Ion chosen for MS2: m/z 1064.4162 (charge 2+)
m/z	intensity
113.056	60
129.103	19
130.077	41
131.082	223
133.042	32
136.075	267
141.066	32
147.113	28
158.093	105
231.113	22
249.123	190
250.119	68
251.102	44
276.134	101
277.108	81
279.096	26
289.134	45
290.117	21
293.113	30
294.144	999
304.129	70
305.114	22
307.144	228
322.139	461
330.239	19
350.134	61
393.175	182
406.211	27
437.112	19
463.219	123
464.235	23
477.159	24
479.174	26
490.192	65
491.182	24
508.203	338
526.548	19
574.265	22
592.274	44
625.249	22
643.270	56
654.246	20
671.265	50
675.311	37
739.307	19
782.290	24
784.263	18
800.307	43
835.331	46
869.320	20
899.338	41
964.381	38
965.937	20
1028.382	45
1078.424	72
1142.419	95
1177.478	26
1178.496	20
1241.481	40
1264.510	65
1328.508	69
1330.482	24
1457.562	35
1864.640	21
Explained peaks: y1 at 147.113, y2 at 307.144, y3 at 406.211, y5 at 592.274, y6 at 739.307, y7 at 899.338, y8 at 1028.382, y9 at 1142.419, y10 at 1241.481, y11 at 1328.508, y12 at 1457.562, b2 at 322.139, b3 at 393.175, b4 at 508.203, b5 at 671.265, b6 at 800.307, y1-H2O at 129.103, y2-H2O at 289.134, y2-NH3 at 290.117, y5-H2O at 574.265, y6-CH4SO at 675.311, y8-CH4SO at 964.381, y9-CH4SO at 1078.424, b2-H2O at 304.129, b4-H2O at 490.192, b6-H2O at 782.290, b7-H2O at 869.320, a1 at 131.082, a2 at 294.144, a5 at 643.270, int(DY-CO) at 251.102, int(DY) at 279.096, int(YE) at 293.113, int(YAD) at 350.134, int(EC[Carbamidomethyl]M[Oxidation]) at 437.112, int(ADYE) at 479.174, C(cam) immonium at 133.042, Y immonium at 136.075
Proposed sequence: [Carbamidomethyl]-TYADYESVNEC[Carbamidomethyl]M[Oxidation]EGVC[Carbamidomethyl]K (0.70)
Neutral mass: 2126.818 Da

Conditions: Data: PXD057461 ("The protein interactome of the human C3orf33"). The biological source of the sample is Homo sapiens. RIPA/IP buffer lysis, anti-Flag M2 magnetic bead pull-down, 3xFlag peptide elution, reduction, alkylation, trypsin digestion, C18 desalting; LC-MS/MS on Q Exactive. Proteolysis: trypsin. Recorded on Q Exactive.